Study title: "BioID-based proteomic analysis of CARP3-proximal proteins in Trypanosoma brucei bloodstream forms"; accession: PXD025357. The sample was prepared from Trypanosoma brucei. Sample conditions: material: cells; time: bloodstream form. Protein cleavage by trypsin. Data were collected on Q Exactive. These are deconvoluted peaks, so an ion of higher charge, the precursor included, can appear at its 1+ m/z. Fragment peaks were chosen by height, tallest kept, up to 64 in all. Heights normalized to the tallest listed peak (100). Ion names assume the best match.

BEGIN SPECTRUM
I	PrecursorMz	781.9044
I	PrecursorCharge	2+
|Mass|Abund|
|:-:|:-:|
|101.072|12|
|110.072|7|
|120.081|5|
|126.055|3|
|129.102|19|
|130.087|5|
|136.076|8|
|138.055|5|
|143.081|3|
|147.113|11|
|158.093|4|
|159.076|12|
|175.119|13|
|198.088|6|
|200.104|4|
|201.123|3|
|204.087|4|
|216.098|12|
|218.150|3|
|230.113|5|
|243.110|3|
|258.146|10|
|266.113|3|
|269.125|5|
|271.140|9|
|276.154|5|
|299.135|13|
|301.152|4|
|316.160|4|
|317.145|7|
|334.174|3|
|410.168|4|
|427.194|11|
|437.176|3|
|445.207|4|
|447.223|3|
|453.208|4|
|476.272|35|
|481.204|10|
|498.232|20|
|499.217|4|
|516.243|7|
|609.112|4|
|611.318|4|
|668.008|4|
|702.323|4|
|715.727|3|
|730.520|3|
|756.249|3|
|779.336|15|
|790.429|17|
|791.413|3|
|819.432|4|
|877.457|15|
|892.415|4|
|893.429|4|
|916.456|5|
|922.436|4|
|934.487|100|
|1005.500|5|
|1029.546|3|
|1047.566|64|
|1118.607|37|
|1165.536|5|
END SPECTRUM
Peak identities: 147.11 y1 +K, 276.15 y2 +E, 476.27 y4 +SI, 790.43 y8, 877.46 y9 +S, 934.49 y10 +G, 1047.57 y11 +L, 1118.61 y12 +A, 159.08 b2 +TG, 216.10 b3 +G, 317.15 b4 +T, 445.21 b5 +Q, 516.24 b6 +A, 129.10 y1-H2O, 130.09 y1-NH3, 258.15 y2-H2O, 1029.55 y11-H2O, 198.09 b3-H2O, 299.14 b4-H2O, 427.19 b5-H2O, 498.23 b6-H2O, 499.22 b6-NH3, 611.32 b7-H2O, 200.10 internal QA, 201.12 internal SI, 230.11 internal TQ, 301.15 internal TQA, 101.07 imm. Q
Rank 1: TGGTQALGSGTGVSIEK (99%)
Calculated monoisotopic mass: 1561.7948 Da | Precursor neutral mass: 1561.794 Da | Order not shown by the fragments: T1-G2, G10-V13, S14-I15